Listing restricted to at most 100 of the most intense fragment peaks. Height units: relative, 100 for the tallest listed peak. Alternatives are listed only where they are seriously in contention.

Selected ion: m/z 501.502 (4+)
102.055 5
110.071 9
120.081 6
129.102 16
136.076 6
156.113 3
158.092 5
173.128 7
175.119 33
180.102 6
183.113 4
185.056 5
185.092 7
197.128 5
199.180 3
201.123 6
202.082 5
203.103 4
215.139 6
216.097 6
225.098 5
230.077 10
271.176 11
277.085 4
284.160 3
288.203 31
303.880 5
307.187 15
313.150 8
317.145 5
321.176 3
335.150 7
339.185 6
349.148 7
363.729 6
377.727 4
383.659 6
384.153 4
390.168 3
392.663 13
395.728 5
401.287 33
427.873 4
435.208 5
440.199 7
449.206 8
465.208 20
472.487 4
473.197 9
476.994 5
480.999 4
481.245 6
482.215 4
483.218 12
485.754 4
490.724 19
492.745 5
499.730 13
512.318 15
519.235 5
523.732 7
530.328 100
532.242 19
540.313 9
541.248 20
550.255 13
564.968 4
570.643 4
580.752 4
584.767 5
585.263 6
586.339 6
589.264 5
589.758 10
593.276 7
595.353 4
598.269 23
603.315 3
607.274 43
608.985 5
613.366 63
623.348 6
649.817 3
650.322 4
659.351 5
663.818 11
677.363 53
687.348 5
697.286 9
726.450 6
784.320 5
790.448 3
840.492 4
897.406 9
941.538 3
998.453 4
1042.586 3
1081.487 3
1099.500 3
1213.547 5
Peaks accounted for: 530.328 y4 | 613.366 y5-CH4SO | 677.363 y5 | 607.274 b11 2+ | 175.119 y1 | 401.287 y3 | 288.203 y2 | 598.269 b11-H2O 2+ | 541.248 b10-H2O 2+ | 490.724 b9-H2O 2+ | 512.318 y4-H2O | 307.187 y5-CH4SO 2+ | 392.663 b7 2+ | 499.730 b9 2+ | 550.255 b10 2+ | 271.176 y2-NH3 | 663.818 b12 2+ | 230.077 b2 | 697.286 b6 | 110.071 Imm-H | 897.406 b8 | 473.197 b4 | 449.206 b8 2+ | 173.128 internal SL-CO | 185.092 internal TT-H2O | 349.148 b6 2+ | 440.199 b8-H2O 2+ | 201.123 internal SL | 383.659 b7-H2O 2+ | 339.185 y5 2+ | 726.450 y6-CH4SO | 363.729 y6-CH4SO 2+ | 216.097 internal TN | 215.139 internal LT | 395.728 y6 2+ | 784.320 b7 | 659.351 y5-H2O | 1213.547 b11 | 102.055 Imm-E | 202.082 a2 | 197.128 internal LT-H2O | 317.145 internal TTN | 225.098 internal SH | 158.092 y1-NH3 | 840.492 y7-CH4SO | 998.453 b9 | 203.103 internal TT | 277.085 internal M(ox)E | 183.113 internal SL-H2O | 384.153 b7-NH3 2+ | 1081.487 b10-H2O | 1099.500 b10 | 1042.586 y9-CH4SO | 790.448 y6 | 390.168 internal IM(ox)E | 941.538 y8-CH4SO
Proposed peptide: N(deam)NKDSHSLTTNIM(ox)EILR
Assignment confidence: 0.70
Next best: NN(deam)KDSHSLTTNIM(ox)EILR 0.30
Positional isomers that this scan does not fully resolve.
From protein: Fibrinogen alpha chain (FGA, P02671)
Location: 98-114
Species: Homo sapiens

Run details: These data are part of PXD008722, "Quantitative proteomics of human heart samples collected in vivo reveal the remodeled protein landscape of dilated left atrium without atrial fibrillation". Material from Homo sapiens was analysed. Recorded for this sample: material: right atrium biopsy; clinical group: mitral valve regurgitation; fraction: 3. Protein digestion was performed with trypsin. Instrument used: Q Exactive. Fragmentation used: HCD.